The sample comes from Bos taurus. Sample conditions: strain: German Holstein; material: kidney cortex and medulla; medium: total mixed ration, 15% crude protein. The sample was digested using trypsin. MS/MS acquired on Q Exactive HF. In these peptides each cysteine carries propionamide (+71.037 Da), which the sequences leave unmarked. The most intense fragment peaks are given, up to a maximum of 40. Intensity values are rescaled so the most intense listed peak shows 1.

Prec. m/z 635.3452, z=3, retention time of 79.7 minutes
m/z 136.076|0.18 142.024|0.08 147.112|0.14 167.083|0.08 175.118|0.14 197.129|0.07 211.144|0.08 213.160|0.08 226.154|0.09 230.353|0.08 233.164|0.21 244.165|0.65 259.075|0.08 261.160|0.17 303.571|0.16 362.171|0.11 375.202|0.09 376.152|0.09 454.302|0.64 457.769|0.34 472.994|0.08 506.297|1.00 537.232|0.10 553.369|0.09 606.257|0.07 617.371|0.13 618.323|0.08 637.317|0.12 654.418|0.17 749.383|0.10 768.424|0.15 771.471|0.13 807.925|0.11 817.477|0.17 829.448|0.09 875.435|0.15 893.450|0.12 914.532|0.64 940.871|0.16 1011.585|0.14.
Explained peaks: y1 +K 147.112, y2 +P 244.165, y4 +PL 454.302, y5 +V 553.369, y6 +T 654.418, y7 +Y 817.477, y8 +P 914.532, y8^2 457.769, y9 +P 1011.585, y9^2 506.297, b2 +LF 261.160, b4 +EM(ox) 537.232, b6 +VL 749.383, b8 +GS 893.450, y2-18 226.154, b8-64 829.448, b8-18 875.435, a2 233.164, int VP 197.129, int PL 211.144, int VL 213.160, int PYT 362.171, int EM(ox)V 376.152, immonium Y 136.076
Suggested sequence: LFEM(ox)VLGSPPYTVPLPK
Posterior probability: 99%
Modified residues: oxidation on M4
Formula: C91H142N18O24S
Calculated monoisotopic mass: 1903.0165 Da
Error: -1.4 ppm
Cleavages seen: 11 of 16
Observed mass: 1903.014 Da